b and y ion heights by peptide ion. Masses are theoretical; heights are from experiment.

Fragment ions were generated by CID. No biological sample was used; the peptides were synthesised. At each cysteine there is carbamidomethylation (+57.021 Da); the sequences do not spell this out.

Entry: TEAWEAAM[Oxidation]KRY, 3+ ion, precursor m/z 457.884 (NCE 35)
x = 182.081, h = 1, assignment = y(1)
x = 231.098, h = 12, assignment = b(2)
x = 302.135, h = 2, assignment = b(3)
x = 307.160, h = 1, assignment = y(4)(2+)
x = 338.182, h = 1, assignment = y(2)
x = 342.679, h = 1, assignment = y(5)(2+)
x = 378.197, h = 3, assignment = y(6)(2+)
x = 442.718, h = 4, assignment = y(7)(2+)
x = 466.277, h = 1, assignment = y(3)
x = 488.214, h = 1, assignment = b(4)
x = 517.734, h = 1, assignment = b(9)(2+)
x = 535.758, h = 15, assignment = y(8)(2+)
x = 571.277, h = 100, assignment = y(9)(2+)
x = 595.785, h = 1, assignment = b(10)(2+)
x = 613.313, h = 1, assignment = y(4)
x = 617.257, h = 1, assignment = b(5)
x = 635.798, h = 7, assignment = y(10)(2+)
x = 684.350, h = 1, assignment = y(5)
x = 688.294, h = 1, assignment = b(6)
x = 755.387, h = 1, assignment = y(6)
x = 759.331, h = 1, assignment = b(7)
x = 884.429, h = 1, assignment = y(7)
x = 906.366, h = 1, assignment = b(8)

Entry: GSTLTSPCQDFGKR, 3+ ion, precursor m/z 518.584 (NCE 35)
x = 152.111, h = 1, assignment = y(2)(2+)
x = 175.119, h = 1, assignment = y(1)
x = 246.108, h = 2, assignment = b(3)
x = 254.156, h = 1, assignment = y(4)(2+)
x = 303.214, h = 1, assignment = y(2)
x = 311.669, h = 1, assignment = y(5)(2+)
x = 359.193, h = 10, assignment = b(4)
x = 360.235, h = 2, assignment = y(3)
x = 375.698, h = 1, assignment = y(6)(2+)
x = 460.240, h = 7, assignment = b(5)
x = 504.240, h = 13, assignment = y(8)(2+)
x = 547.756, h = 38, assignment = y(9)(2+)
x = 598.280, h = 100, assignment = y(10)(2+)
x = 622.331, h = 1, assignment = y(5)
x = 644.325, h = 1, assignment = b(7)
x = 654.822, h = 28, assignment = y(11)(2+)
x = 690.317, h = 1, assignment = b(13)(2+)
x = 705.346, h = 22, assignment = y(12)(2+)
x = 750.389, h = 1, assignment = y(6)
x = 804.356, h = 1, assignment = b(8)
x = 910.420, h = 1, assignment = y(7)

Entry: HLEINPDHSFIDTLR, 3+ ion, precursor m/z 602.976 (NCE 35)
x = 175.119, h = 1, assignment = y(1)
x = 195.129, h = 1, assignment = y(3)(2+)
x = 247.142, h = 1, assignment = b(4)(2+)
x = 251.150, h = 34, assignment = b(2)
x = 252.642, h = 1, assignment = y(4)(2+)
x = 288.203, h = 1, assignment = y(2)
x = 304.164, h = 1, assignment = b(5)(2+)
x = 309.184, h = 1, assignment = y(5)(2+)
x = 352.690, h = 1, assignment = b(6)(2+)
x = 380.193, h = 7, assignment = b(3)
x = 389.251, h = 40, assignment = y(3)
x = 410.203, h = 1, assignment = b(7)(2+)
x = 426.235, h = 1, assignment = y(7)(2+)
x = 478.733, h = 33, assignment = b(8)(2+)
x = 493.277, h = 9, assignment = b(4)
x = 494.764, h = 57, assignment = y(8)(2+)
x = 504.278, h = 16, assignment = y(4)
x = 522.249, h = 39, assignment = b(9)(2+)
x = 552.278, h = 2, assignment = y(9)(2+)
x = 595.783, h = 5, assignment = b(10)(2+)
x = 607.320, h = 12, assignment = b(5)
x = 617.362, h = 23, assignment = y(5)
x = 652.325, h = 7, assignment = b(11)(2+)
x = 657.826, h = 14, assignment = y(11)(2+)
x = 704.373, h = 2, assignment = b(6)
x = 709.839, h = 42, assignment = b(12)(2+)
x = 714.367, h = 26, assignment = y(12)(2+)
x = 760.362, h = 4, assignment = b(13)(2+)
x = 764.430, h = 43, assignment = y(6)
x = 778.889, h = 100, assignment = y(13)(2+)
x = 816.904, h = 5, assignment = b(14)(2+)
x = 819.400, h = 50, assignment = b(7)
x = 851.462, h = 60, assignment = y(7)
x = 956.458, h = 1, assignment = b(8)
x = 988.521, h = 12, assignment = y(8)
x = 1043.490, h = 1, assignment = b(9)
x = 1103.548, h = 2, assignment = y(9)
x = 1190.559, h = 1, assignment = b(10)
x = 1200.601, h = 5, assignment = y(10)
x = 1314.644, h = 1, assignment = y(11)
x = 1427.728, h = 1, assignment = y(12)

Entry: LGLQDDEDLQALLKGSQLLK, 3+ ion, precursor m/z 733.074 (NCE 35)
x = 251.173, h = 1, assignment = y(4)(2+)
x = 260.197, h = 1, assignment = y(2)
x = 284.197, h = 4, assignment = b(3)
x = 294.689, h = 1, assignment = y(5)(2+)
x = 373.281, h = 4, assignment = y(3)
x = 387.248, h = 3, assignment = y(7)(2+)
x = 412.255, h = 5, assignment = b(4)
x = 500.332, h = 4, assignment = y(9)(2+)
x = 501.340, h = 3, assignment = y(4)
x = 527.282, h = 6, assignment = b(5)
x = 535.850, h = 6, assignment = y(10)(2+)
x = 588.372, h = 6, assignment = y(5)
x = 599.880, h = 11, assignment = y(11)(2+)
x = 642.309, h = 11, assignment = b(6)
x = 645.393, h = 12, assignment = y(6)
x = 656.422, h = 20, assignment = y(12)(2+)
x = 713.935, h = 37, assignment = y(13)(2+)
x = 771.352, h = 4, assignment = b(7)
x = 773.488, h = 8, assignment = y(7)
x = 776.914, h = 7, assignment = b(14)(2+)
x = 778.456, h = 18, assignment = y(14)(2+)
x = 805.425, h = 9, assignment = b(15)(2+)
x = 835.970, h = 35, assignment = y(15)(2+)
x = 848.941, h = 6, assignment = b(16)(2+)
x = 886.379, h = 7, assignment = b(8)
x = 886.572, h = 7, assignment = y(8)
x = 893.483, h = 100, assignment = y(16)(2+)
x = 957.513, h = 51, assignment = y(17)(2+)
x = 969.513, h = 14, assignment = b(18)(2+)
x = 999.463, h = 18, assignment = b(9)
x = 999.656, h = 18, assignment = y(9)
x = 1026.055, h = 11, assignment = b(19)(2+)
x = 1042.565, h = 40, assignment = y(19)(2+)
x = 1070.693, h = 4, assignment = y(10)
x = 1127.521, h = 2, assignment = b(10)
x = 1198.559, h = 2, assignment = b(11)
x = 1198.752, h = 2, assignment = y(11)
x = 1311.643, h = 2, assignment = b(12)
x = 1311.836, h = 2, assignment = y(12)
x = 1424.727, h = 1, assignment = b(13)
x = 1552.822, h = 1, assignment = b(14)
x = 1609.843, h = 1, assignment = b(15)
x = 1670.932, h = 1, assignment = y(15)
x = 1824.934, h = 1, assignment = b(17)

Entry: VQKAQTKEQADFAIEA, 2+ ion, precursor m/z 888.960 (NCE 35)
x = 332.182, h = 2, assignment = y(3)
x = 356.229, h = 2, assignment = b(3)
x = 403.219, h = 1, assignment = y(4)
x = 427.266, h = 5, assignment = b(4)
x = 457.259, h = 1, assignment = b(8)(2+)
x = 521.288, h = 1, assignment = b(9)(2+)
x = 550.287, h = 4, assignment = y(5)
x = 555.325, h = 7, assignment = b(5)
x = 556.807, h = 3, assignment = b(10)(2+)
x = 561.277, h = 1, assignment = y(10)(2+)
x = 614.320, h = 4, assignment = b(11)(2+)
x = 656.373, h = 9, assignment = b(6)
x = 665.314, h = 3, assignment = y(6)
x = 675.830, h = 1, assignment = y(12)(2+)
x = 687.854, h = 13, assignment = b(12)(2+)
x = 711.349, h = 1, assignment = y(13)(2+)
x = 723.373, h = 26, assignment = b(13)(2+)
x = 736.351, h = 1, assignment = y(7)
x = 775.396, h = 14, assignment = y(14)(2+)
x = 779.915, h = 100, assignment = b(14)(2+)
x = 784.468, h = 8, assignment = b(7)
x = 839.426, h = 1, assignment = y(15)(2+)
x = 844.436, h = 75, assignment = b(15)(2+)
x = 864.410, h = 2, assignment = y(8)
x = 913.510, h = 6, assignment = b(8)
x = 993.452, h = 2, assignment = y(9)
x = 1041.569, h = 11, assignment = b(9)
x = 1112.606, h = 13, assignment = b(10)
x = 1121.547, h = 5, assignment = y(10)
x = 1222.595, h = 7, assignment = y(11)
x = 1227.633, h = 21, assignment = b(11)
x = 1350.654, h = 4, assignment = y(12)
x = 1374.701, h = 8, assignment = b(12)
x = 1421.691, h = 6, assignment = y(13)
x = 1445.738, h = 8, assignment = b(13)
x = 1549.786, h = 2, assignment = y(14)
x = 1558.822, h = 2, assignment = b(14)

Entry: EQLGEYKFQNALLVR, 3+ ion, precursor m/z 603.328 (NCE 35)
x = 175.119, h = 1, assignment = y(1)
x = 194.139, h = 1, assignment = y(3)(2+)
x = 250.681, h = 1, assignment = y(4)(2+)
x = 258.108, h = 4, assignment = b(2)
x = 274.187, h = 5, assignment = y(2)
x = 286.200, h = 1, assignment = y(5)(2+)
x = 343.221, h = 2, assignment = y(6)(2+)
x = 371.193, h = 2, assignment = b(3)
x = 387.271, h = 19, assignment = y(3)
x = 407.251, h = 4, assignment = y(7)(2+)
x = 424.711, h = 1, assignment = b(7)(2+)
x = 428.214, h = 1, assignment = b(4)
x = 480.785, h = 4, assignment = y(8)(2+)
x = 498.245, h = 4, assignment = b(8)(2+)
x = 500.355, h = 39, assignment = y(4)
x = 544.832, h = 32, assignment = y(9)(2+)
x = 557.257, h = 1, assignment = b(5)
x = 562.275, h = 1, assignment = b(9)(2+)
x = 571.393, h = 11, assignment = y(5)
x = 619.296, h = 1, assignment = b(10)(2+)
x = 626.364, h = 61, assignment = y(10)(2+)
x = 654.815, h = 2, assignment = b(11)(2+)
x = 685.436, h = 28, assignment = y(6)
x = 690.885, h = 11, assignment = y(11)(2+)
x = 711.357, h = 12, assignment = b(12)(2+)
x = 719.396, h = 100, assignment = y(12)(2+)
x = 720.320, h = 24, assignment = b(6)
x = 767.899, h = 5, assignment = b(13)(2+)
x = 775.938, h = 72, assignment = y(13)(2+)
x = 813.494, h = 6, assignment = y(7)
x = 817.433, h = 1, assignment = b(14)(2+)
x = 848.415, h = 1, assignment = b(7)
x = 960.562, h = 2, assignment = y(8)
x = 995.483, h = 1, assignment = b(8)
x = 1088.657, h = 1, assignment = y(9)
x = 1123.542, h = 1, assignment = b(9)

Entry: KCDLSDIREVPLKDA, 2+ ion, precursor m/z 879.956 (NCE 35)
x = 289.133, h = 2, assignment = b(2)
x = 333.177, h = 9, assignment = y(3)
x = 386.216, h = 2, assignment = y(7)(2+)
x = 404.160, h = 7, assignment = b(3)
x = 446.261, h = 2, assignment = y(4)
x = 464.267, h = 1, assignment = y(8)(2+)
x = 517.244, h = 2, assignment = b(4)
x = 520.809, h = 1, assignment = y(9)(2+)
x = 543.314, h = 45, assignment = y(5)
x = 559.269, h = 2, assignment = b(9)(2+)
x = 578.322, h = 1, assignment = y(10)(2+)
x = 604.276, h = 2, assignment = b(5)
x = 608.803, h = 3, assignment = b(10)(2+)
x = 642.382, h = 6, assignment = y(6)
x = 657.330, h = 5, assignment = b(11)(2+)
x = 678.380, h = 5, assignment = y(12)(2+)
x = 713.872, h = 12, assignment = b(12)(2+)
x = 719.303, h = 51, assignment = b(6)
x = 735.894, h = 11, assignment = y(13)(2+)
x = 771.425, h = 13, assignment = y(7)
x = 777.919, h = 76, assignment = b(13)(2+)
x = 815.909, h = 31, assignment = y(14)(2+)
x = 832.387, h = 4, assignment = b(7)
x = 835.433, h = 92, assignment = b(14)(2+)
x = 927.526, h = 9, assignment = y(8)
x = 988.488, h = 5, assignment = b(8)
x = 1040.610, h = 74, assignment = y(9)
x = 1117.531, h = 13, assignment = b(9)
x = 1155.637, h = 8, assignment = y(10)
x = 1216.599, h = 100, assignment = b(10)
x = 1242.669, h = 10, assignment = y(11)
x = 1313.652, h = 1, assignment = b(11)
x = 1355.753, h = 16, assignment = y(12)
x = 1426.736, h = 19, assignment = b(12)
x = 1470.780, h = 9, assignment = y(13)
x = 1554.831, h = 1, assignment = b(13)
x = 1630.811, h = 2, assignment = y(14)

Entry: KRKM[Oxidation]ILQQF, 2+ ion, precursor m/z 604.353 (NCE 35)
x = 285.203, h = 4, assignment = b(2)
x = 294.145, h = 8, assignment = y(2)
x = 337.213, h = 1, assignment = b(5)(2+)
x = 393.755, h = 2, assignment = b(6)(2+)
x = 413.298, h = 4, assignment = b(3)
x = 422.203, h = 4, assignment = y(3)
x = 457.784, h = 10, assignment = b(7)(2+)
x = 462.255, h = 1, assignment = y(7)(2+)
x = 521.813, h = 100, assignment = b(8)(2+)
x = 535.287, h = 3, assignment = y(4)
x = 540.305, h = 10, assignment = y(8)(2+)
x = 560.334, h = 10, assignment = b(4)
x = 648.372, h = 2, assignment = y(5)
x = 673.418, h = 10, assignment = b(5)
x = 786.502, h = 19, assignment = b(6)
x = 795.407, h = 1, assignment = y(6)
x = 914.560, h = 20, assignment = b(7)
x = 923.502, h = 2, assignment = y(7)
x = 1042.619, h = 5, assignment = b(8)
x = 1079.603, h = 1, assignment = y(8)

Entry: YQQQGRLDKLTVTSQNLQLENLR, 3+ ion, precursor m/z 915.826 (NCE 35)
x = 266.148, h = 1, assignment = y(4)(2+)
x = 288.203, h = 3, assignment = y(2)
x = 292.129, h = 8, assignment = b(2)
x = 381.188, h = 1, assignment = b(6)(2+)
x = 386.719, h = 1, assignment = y(6)(2+)
x = 402.246, h = 21, assignment = y(3)
x = 420.188, h = 4, assignment = b(3)
x = 443.261, h = 2, assignment = y(7)(2+)
x = 495.244, h = 2, assignment = b(8)(2+)
x = 500.283, h = 1, assignment = y(8)(2+)
x = 531.289, h = 38, assignment = y(4)
x = 548.246, h = 4, assignment = b(4)
x = 559.291, h = 8, assignment = b(9)(2+)
x = 564.312, h = 1, assignment = y(9)(2+)
x = 605.268, h = 2, assignment = b(5)
x = 607.828, h = 22, assignment = y(10)(2+)
x = 615.833, h = 26, assignment = b(10)(2+)
x = 644.373, h = 59, assignment = y(5)
x = 658.352, h = 8, assignment = y(11)(2+)
x = 666.357, h = 26, assignment = b(11)(2+)
x = 707.886, h = 10, assignment = y(12)(2+)
x = 715.891, h = 56, assignment = b(12)(2+)
x = 758.410, h = 10, assignment = y(13)(2+)
x = 761.369, h = 17, assignment = b(6)
x = 766.415, h = 27, assignment = b(13)(2+)
x = 772.431, h = 75, assignment = y(6)
x = 809.931, h = 10, assignment = b(14)(2+)
x = 814.952, h = 3, assignment = y(14)(2+)
x = 873.960, h = 16, assignment = b(15)(2+)
x = 874.453, h = 38, assignment = b(7)
x = 878.999, h = 27, assignment = y(15)(2+)
x = 885.515, h = 48, assignment = y(7)
x = 930.982, h = 40, assignment = b(16)(2+)
x = 936.513, h = 4, assignment = y(16)(2+)
x = 987.524, h = 51, assignment = b(17)(2+)
x = 989.480, h = 64, assignment = b(8)
x = 993.055, h = 6, assignment = y(17)(2+)
x = 999.558, h = 78, assignment = y(8)
x = 1051.553, h = 53, assignment = b(18)(2+)
x = 1071.105, h = 1, assignment = y(18)(2+)
x = 1099.616, h = 15, assignment = y(19)(2+)
x = 1108.095, h = 45, assignment = b(19)(2+)
x = 1117.575, h = 18, assignment = b(9)
x = 1127.617, h = 51, assignment = y(9)
x = 1163.646, h = 16, assignment = y(20)(2+)
x = 1172.616, h = 51, assignment = b(20)(2+)
x = 1214.649, h = 83, assignment = y(10)
x = 1227.675, h = 19, assignment = y(21)(2+)
x = 1229.638, h = 24, assignment = b(21)(2+)
x = 1230.659, h = 27, assignment = b(10)
x = 1286.180, h = 37, assignment = b(22)(2+)
x = 1291.704, h = 1, assignment = y(22)(2+)
x = 1315.696, h = 100, assignment = y(11)
x = 1331.707, h = 4, assignment = b(11)
x = 1414.765, h = 23, assignment = y(12)
x = 1430.775, h = 9, assignment = b(12)
x = 1515.812, h = 18, assignment = y(13)
x = 1531.823, h = 3, assignment = b(13)
x = 1618.855, h = 1, assignment = b(14)
x = 1628.897, h = 4, assignment = y(14)
x = 1746.913, h = 1, assignment = b(15)
x = 1756.992, h = 1, assignment = y(15)
x = 1860.956, h = 1, assignment = b(16)
x = 1974.040, h = 1, assignment = b(17)

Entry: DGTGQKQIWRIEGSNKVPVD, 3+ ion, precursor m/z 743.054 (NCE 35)
x = 233.113, h = 1, assignment = y(2)
x = 274.103, h = 1, assignment = b(3)
x = 279.168, h = 1, assignment = y(5)(2+)
x = 294.143, h = 1, assignment = b(6)(2+)
x = 330.166, h = 36, assignment = y(3)
x = 331.125, h = 6, assignment = b(4)
x = 336.190, h = 1, assignment = y(6)(2+)
x = 358.172, h = 1, assignment = b(7)(2+)
x = 408.217, h = 1, assignment = y(8)(2+)
x = 414.714, h = 1, assignment = b(8)(2+)
x = 429.234, h = 4, assignment = y(4)
x = 459.183, h = 1, assignment = b(5)
x = 507.754, h = 1, assignment = b(9)(2+)
x = 529.280, h = 1, assignment = y(10)(2+)
x = 557.329, h = 1, assignment = y(5)
x = 585.804, h = 5, assignment = b(10)(2+)
x = 587.278, h = 2, assignment = b(6)
x = 607.330, h = 3, assignment = y(11)(2+)
x = 642.346, h = 3, assignment = b(11)(2+)
x = 671.372, h = 2, assignment = y(6)
x = 700.370, h = 5, assignment = y(12)(2+)
x = 706.868, h = 6, assignment = b(12)(2+)
x = 715.337, h = 5, assignment = b(7)
x = 735.378, h = 1, assignment = b(13)(2+)
x = 756.912, h = 2, assignment = y(13)(2+)
x = 758.404, h = 1, assignment = y(7)
x = 778.894, h = 3, assignment = b(14)(2+)
x = 815.426, h = 4, assignment = y(8)
x = 820.941, h = 4, assignment = y(14)(2+)
x = 828.421, h = 3, assignment = b(8)
x = 835.916, h = 7, assignment = b(15)(2+)
x = 884.989, h = 5, assignment = y(15)(2+)
x = 899.963, h = 29, assignment = b(16)(2+)
x = 944.468, h = 1, assignment = y(9)
x = 949.018, h = 2, assignment = y(16)(2+)
x = 949.498, h = 100, assignment = b(17)(2+)
x = 977.529, h = 3, assignment = y(17)(2+)
x = 1014.500, h = 2, assignment = b(9)
x = 1047.558, h = 2, assignment = b(19)(2+)
x = 1056.563, h = 1, assignment = y(19)(2+)
x = 1057.552, h = 2, assignment = y(10)
x = 1170.601, h = 1, assignment = b(10)
x = 1213.654, h = 1, assignment = y(11)
x = 1283.686, h = 1, assignment = b(11)
x = 1399.733, h = 1, assignment = y(12)
x = 1412.728, h = 2, assignment = b(12)
x = 1469.750, h = 1, assignment = b(13)
x = 1512.817, h = 1, assignment = y(13)
x = 1556.782, h = 1, assignment = b(14)
x = 1640.875, h = 1, assignment = y(14)
x = 1670.824, h = 1, assignment = b(15)
x = 1798.919, h = 1, assignment = b(16)

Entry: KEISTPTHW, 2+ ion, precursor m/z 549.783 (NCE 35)
x = 205.097, h = 12, assignment = y(1)
x = 258.145, h = 11, assignment = b(2)
x = 270.632, h = 1, assignment = y(4)(2+)
x = 280.158, h = 1, assignment = b(5)(2+)
x = 328.684, h = 1, assignment = b(6)(2+)
x = 342.156, h = 30, assignment = y(2)
x = 371.229, h = 29, assignment = b(3)
x = 379.208, h = 1, assignment = b(7)(2+)
x = 421.214, h = 3, assignment = y(7)(2+)
x = 443.204, h = 4, assignment = y(3)
x = 447.738, h = 100, assignment = b(8)(2+)
x = 458.261, h = 10, assignment = b(4)
x = 540.257, h = 62, assignment = y(4)
x = 559.309, h = 17, assignment = b(5)
x = 641.304, h = 24, assignment = y(5)
x = 656.361, h = 2, assignment = b(6)
x = 728.336, h = 60, assignment = y(6)
x = 757.409, h = 40, assignment = b(7)
x = 841.420, h = 86, assignment = y(7)
x = 894.468, h = 46, assignment = b(8)
x = 970.463, h = 88, assignment = y(8)

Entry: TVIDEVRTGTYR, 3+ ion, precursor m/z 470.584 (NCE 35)
x = 169.595, h = 1, assignment = y(2)(2+)
x = 175.119, h = 2, assignment = y(1)
x = 201.123, h = 19, assignment = b(2)
x = 220.119, h = 1, assignment = y(3)(2+)
x = 248.629, h = 1, assignment = y(4)(2+)
x = 299.153, h = 1, assignment = y(5)(2+)
x = 314.207, h = 1, assignment = b(3)
x = 338.182, h = 1, assignment = y(2)
x = 407.227, h = 1, assignment = b(7)(2+)
x = 426.738, h = 5, assignment = y(7)(2+)
x = 429.234, h = 1, assignment = b(4)
x = 439.230, h = 1, assignment = y(3)
x = 457.751, h = 1, assignment = b(8)(2+)
x = 536.785, h = 1, assignment = b(10)(2+)
x = 558.277, h = 1, assignment = b(5)
x = 597.299, h = 3, assignment = y(5)
x = 605.315, h = 100, assignment = y(10)(2+)
x = 618.317, h = 1, assignment = b(11)(2+)
x = 654.849, h = 5, assignment = y(11)(2+)
x = 657.345, h = 1, assignment = b(6)
x = 753.400, h = 1, assignment = y(6)
x = 813.446, h = 1, assignment = b(7)
x = 852.469, h = 1, assignment = y(7)
x = 914.494, h = 1, assignment = b(8)
x = 971.516, h = 1, assignment = b(9)
x = 981.511, h = 1, assignment = y(8)
x = 1235.627, h = 1, assignment = b(11)

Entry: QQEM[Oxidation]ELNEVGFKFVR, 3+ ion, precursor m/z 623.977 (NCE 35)
x = 175.119, h = 1, assignment = y(1)
x = 211.132, h = 1, assignment = y(3)(2+)
x = 257.124, h = 3, assignment = b(2)
x = 274.187, h = 2, assignment = y(2)
x = 275.179, h = 2, assignment = y(4)(2+)
x = 348.713, h = 7, assignment = y(5)(2+)
x = 377.224, h = 42, assignment = y(6)(2+)
x = 386.167, h = 1, assignment = b(3)
x = 421.256, h = 12, assignment = y(3)
x = 426.758, h = 52, assignment = y(7)(2+)
x = 491.279, h = 28, assignment = y(8)(2+)
x = 533.202, h = 25, assignment = b(4)
x = 548.301, h = 88, assignment = y(9)(2+)
x = 549.351, h = 15, assignment = y(4)
x = 604.843, h = 100, assignment = y(10)(2+)
x = 662.245, h = 2, assignment = b(5)
x = 669.364, h = 92, assignment = y(11)(2+)
x = 696.419, h = 6, assignment = y(5)
x = 725.338, h = 1, assignment = b(12)(2+)
x = 742.882, h = 45, assignment = y(12)(2+)
x = 753.441, h = 21, assignment = y(6)
x = 775.329, h = 7, assignment = b(6)
x = 798.872, h = 29, assignment = b(13)(2+)
x = 807.403, h = 85, assignment = y(13)(2+)
x = 852.509, h = 7, assignment = y(7)
x = 871.433, h = 5, assignment = y(14)(2+)
x = 889.372, h = 1, assignment = b(7)
x = 981.552, h = 1, assignment = y(8)
x = 1018.415, h = 1, assignment = b(8)
x = 1095.595, h = 1, assignment = y(9)
x = 1117.483, h = 1, assignment = b(9)
x = 1174.505, h = 1, assignment = b(10)
x = 1321.573, h = 1, assignment = b(11)